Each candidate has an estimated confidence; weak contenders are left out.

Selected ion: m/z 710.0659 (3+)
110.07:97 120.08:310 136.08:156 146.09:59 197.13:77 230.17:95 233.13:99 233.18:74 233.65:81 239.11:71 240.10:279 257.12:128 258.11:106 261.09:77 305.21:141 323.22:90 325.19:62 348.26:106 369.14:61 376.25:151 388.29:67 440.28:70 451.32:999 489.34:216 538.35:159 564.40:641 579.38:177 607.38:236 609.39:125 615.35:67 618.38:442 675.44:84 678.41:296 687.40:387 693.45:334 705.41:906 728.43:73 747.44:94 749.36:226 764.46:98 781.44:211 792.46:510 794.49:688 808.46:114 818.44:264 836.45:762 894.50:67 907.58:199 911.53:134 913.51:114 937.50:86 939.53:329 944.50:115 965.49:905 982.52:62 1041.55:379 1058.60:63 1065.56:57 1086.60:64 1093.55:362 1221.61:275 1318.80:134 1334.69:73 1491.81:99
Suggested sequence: [TMTpro]-AIESMEQQLTELK[TMTpro]
Certainty: secure
Also possible: none
Mods: a TMTpro tag on the N-terminus and a TMTpro tag on K13
Elemental formula: C80[13C]14H160N18[15N]4O30S
Precursor error: +0.8 ppm
From protein: Nucleoprotein TPR (Tpr, F1MA98)
Taxon: Rattus norvegicus
Neutral mass: 2127.176 Da
Fragment annotation: 451.32 y1, 564.40 y2, 693.45 y3, 794.49 y4, 907.58 y5, 376.25 b1, 489.34 b2, 618.38 b3, 705.41 b4, 836.45 b5, 965.49 b6, 1093.55 b7, 1221.61 b8, 1334.69 b9, 675.44 y3-H2O, 687.40 b4-H2O, 818.44 b5-H2O, 348.26 a1, 808.46 a5, 937.50 a6, 1065.56 a7, 240.10 internal-EQ-H2O, 257.12 internal-QQ, 258.11 internal-EQ, 261.09 internal-ME, 305.21 whole tag

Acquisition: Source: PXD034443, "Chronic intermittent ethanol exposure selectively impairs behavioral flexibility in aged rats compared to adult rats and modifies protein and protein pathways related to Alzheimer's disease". The sample is from Rattus norvegicus. Sample details: material: hippocampus; time: aged (70 weeks old at start); tmt mix: ethanol gavage and water gavage rats; fraction: 22. Protein cleavage by trypsin. Instrument = Q Exactive HF.